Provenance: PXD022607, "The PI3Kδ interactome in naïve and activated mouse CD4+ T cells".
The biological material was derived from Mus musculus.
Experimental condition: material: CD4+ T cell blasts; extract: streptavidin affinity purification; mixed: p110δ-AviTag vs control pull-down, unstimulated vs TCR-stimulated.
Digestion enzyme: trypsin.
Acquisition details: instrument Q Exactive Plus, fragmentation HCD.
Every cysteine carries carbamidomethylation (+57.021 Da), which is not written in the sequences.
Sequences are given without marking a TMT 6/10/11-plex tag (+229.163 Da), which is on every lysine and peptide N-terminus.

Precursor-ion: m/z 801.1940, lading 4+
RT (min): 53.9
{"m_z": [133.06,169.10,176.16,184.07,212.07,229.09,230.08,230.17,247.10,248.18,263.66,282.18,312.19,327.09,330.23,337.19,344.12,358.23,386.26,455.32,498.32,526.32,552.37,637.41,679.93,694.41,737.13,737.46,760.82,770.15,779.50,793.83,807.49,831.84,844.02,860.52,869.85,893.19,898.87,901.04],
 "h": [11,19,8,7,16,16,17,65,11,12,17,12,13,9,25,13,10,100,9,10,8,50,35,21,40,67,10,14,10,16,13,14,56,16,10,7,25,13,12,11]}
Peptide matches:
1) QPAPALPPKPPKPTTVANNSM(ox)NNN (0.80)
2) QPAPALPPKP(ox)PKPTTVANNSMNNN (0.05)
3) QPAPALPPKPP(ox)KPTTVANNSMNNN (0.05)
4) QPAPALPPKPPKP(ox)TTVANNSMNNN (0.05)
The peaks do not settle the modification site.
Species: Mus musculus; Neutral mass: 3200.747 Da
Fragment annotation, assuming the first: 133.06 (y1), 169.10 (internal PA), 229.09 (y2-H2O), 230.08 (y2-NH3), 230.17 (intact tag), 247.10 (y2), 282.18 (internal PAL), 330.23 (a1), 337.19 (internal PAPA), 344.12 (y3-NH3), 358.23 (b1), 455.32 (internal PK), 498.32 (a3), 526.32 (b3), 552.37 (internal PPK), 637.41 (b12 3+), 679.93 (b9 2+), 694.41 (b5), 737.13 (b15 3+), 737.46 (b15 3+ 13C), 770.15 (b16 3+), 779.50 (a6), 793.83 (b17 3+), 807.49 (b6), 831.84 (b18 3+), 869.85 (b19 3+), 898.87 (b20 3+)